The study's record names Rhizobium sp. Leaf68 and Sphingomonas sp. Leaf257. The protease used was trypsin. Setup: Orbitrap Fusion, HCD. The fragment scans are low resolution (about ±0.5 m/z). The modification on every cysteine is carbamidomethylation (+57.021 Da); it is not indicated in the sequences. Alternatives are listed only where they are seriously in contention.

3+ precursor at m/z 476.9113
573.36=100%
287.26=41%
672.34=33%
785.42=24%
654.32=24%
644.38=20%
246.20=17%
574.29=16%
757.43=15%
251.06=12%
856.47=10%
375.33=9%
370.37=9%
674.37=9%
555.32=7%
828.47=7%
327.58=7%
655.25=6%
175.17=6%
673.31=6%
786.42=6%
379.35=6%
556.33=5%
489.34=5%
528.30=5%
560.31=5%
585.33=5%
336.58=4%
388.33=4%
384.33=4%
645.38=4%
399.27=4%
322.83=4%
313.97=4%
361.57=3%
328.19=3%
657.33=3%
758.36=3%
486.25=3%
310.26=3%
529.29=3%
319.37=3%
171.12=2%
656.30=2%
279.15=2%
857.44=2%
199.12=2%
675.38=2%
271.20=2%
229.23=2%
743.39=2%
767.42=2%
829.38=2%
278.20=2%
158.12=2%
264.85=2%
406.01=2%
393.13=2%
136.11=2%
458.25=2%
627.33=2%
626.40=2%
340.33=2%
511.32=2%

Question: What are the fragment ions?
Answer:
m/z 175.17: y1
m/z 246.20: y2
m/z 375.33: y3
m/z 573.36: y5
m/z 287.26: y5²⁺
m/z 644.38: y6
m/z 322.83: y6²⁺
m/z 757.43: y7
m/z 379.35: y7²⁺
m/z 271.20: b2
m/z 399.27: b3
m/z 528.30: b4
m/z 585.33: b5
m/z 672.34: b6
m/z 785.42: b7
m/z 856.47: b8
m/z 555.32: y5-H2O
m/z 370.37: y7-H2O²⁺
m/z 654.32: b6-H2O
m/z 574.29: y5 iso1
m/z 645.38: y6 iso1
m/z 655.25: b6-H2O iso1
m/z 673.31: b6 iso1
m/z 758.36: y7 iso1
m/z 786.42: b7 iso1
m/z 857.44: b8 iso1

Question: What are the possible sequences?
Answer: {"NRQEGSLAPTEAR": "confident"}

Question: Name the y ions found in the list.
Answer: y1, y2, y3, y5, y6 and y7.

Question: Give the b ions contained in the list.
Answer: b2, b3, b4, b5, b6, b7 and b8.